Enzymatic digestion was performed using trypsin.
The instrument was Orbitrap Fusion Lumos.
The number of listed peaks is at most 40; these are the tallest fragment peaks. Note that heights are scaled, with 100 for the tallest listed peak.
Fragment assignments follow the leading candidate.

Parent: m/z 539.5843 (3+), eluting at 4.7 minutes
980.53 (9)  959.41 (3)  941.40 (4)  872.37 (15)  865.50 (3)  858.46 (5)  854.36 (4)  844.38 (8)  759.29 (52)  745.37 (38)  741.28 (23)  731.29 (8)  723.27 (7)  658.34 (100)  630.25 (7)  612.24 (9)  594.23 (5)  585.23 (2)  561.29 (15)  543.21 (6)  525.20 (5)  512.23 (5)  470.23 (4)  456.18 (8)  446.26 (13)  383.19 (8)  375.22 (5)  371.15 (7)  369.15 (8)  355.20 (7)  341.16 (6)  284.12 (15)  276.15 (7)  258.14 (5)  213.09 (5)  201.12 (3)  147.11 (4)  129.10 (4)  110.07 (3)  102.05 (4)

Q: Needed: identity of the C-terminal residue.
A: It is lysine (K).

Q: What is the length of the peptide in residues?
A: Its length is 16 residues.

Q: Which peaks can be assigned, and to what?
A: y1 +K (147.11); y2 +E (276.15); y3 +V (375.22); y4 +A (446.26); y5 +D (561.29); y6 +P (658.34); y7 +S (745.37); y8 +L (858.46); b4 (369.15); b5 +S (456.18); b6 +S (543.21); b7 +S (630.25); b8 +E (759.29); b9 +L (872.37); b10 +S (959.41); y1-H2O (129.10); y2-H2O (258.14); b6-H2O (525.20); b7-H2O (612.24); b8-H2O (741.28); b9-H2O (854.36); b10-H2O (941.40); a4 (341.16); a8 (731.29); a9 (844.38); internal-LS (201.12); internal-PD (213.09); internal-PDA (284.12); internal-SPDA (371.15); internal-PDAV (383.19); internal-PDAVE (512.23); imm(E) (102.05); imm(H) (110.07)

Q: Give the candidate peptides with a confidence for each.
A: SSGHSSSELSPDAVEK - 99%

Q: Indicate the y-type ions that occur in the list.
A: y1, y2, y3, y4, y5, y6, y7 and y8.